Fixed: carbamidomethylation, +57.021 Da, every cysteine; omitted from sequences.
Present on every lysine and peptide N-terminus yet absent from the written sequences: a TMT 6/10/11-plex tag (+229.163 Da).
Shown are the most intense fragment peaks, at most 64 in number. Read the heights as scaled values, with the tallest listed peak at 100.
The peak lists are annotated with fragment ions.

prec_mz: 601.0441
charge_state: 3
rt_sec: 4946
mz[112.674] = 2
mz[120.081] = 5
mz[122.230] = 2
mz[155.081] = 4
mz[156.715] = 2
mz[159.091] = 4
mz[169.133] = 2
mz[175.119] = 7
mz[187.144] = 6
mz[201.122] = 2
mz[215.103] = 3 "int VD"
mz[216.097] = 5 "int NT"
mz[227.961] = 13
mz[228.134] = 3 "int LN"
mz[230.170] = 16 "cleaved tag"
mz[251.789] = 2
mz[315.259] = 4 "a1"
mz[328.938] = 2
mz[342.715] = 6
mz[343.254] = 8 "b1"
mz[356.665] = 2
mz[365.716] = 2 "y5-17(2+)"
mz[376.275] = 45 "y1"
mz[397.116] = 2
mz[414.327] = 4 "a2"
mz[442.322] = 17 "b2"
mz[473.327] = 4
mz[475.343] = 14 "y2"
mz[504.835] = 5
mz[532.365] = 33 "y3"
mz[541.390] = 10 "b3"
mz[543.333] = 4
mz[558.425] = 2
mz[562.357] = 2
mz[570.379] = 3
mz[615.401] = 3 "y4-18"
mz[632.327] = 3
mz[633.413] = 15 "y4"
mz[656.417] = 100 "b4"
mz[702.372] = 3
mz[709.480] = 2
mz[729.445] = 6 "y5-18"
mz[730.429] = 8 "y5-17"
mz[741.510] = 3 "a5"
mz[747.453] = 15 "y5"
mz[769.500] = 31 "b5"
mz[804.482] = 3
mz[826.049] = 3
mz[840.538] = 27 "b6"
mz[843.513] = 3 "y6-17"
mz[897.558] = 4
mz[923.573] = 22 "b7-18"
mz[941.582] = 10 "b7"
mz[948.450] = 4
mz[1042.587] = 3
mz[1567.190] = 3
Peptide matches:
1. LVVDIATLNTGVK - near certain, 99%
Molecular formula: C76[13C]8H147N17[15N]2O23
Theoretical neutral mass: 1800.1126 Da
Error: -1.2 ppm
Explained intensity: 78%
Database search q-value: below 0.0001
Protein match: Cytosol aminopeptidase (S-Lap7, Q500X4)
Location: 390-402
Residues the ladder does not order: none

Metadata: The sample analysed here came from Drosophila melanogaster. Sample conditions: material: embryos; time: 18-24 h after egg laying; extract: anti-HA immunoprecipitation; mixed conditions: BRWD3-HA IP and Oregon-R control IP, 3 replicates each. Digestion: trypsin. Instrument: Orbitrap Fusion; fragmentation: HCD.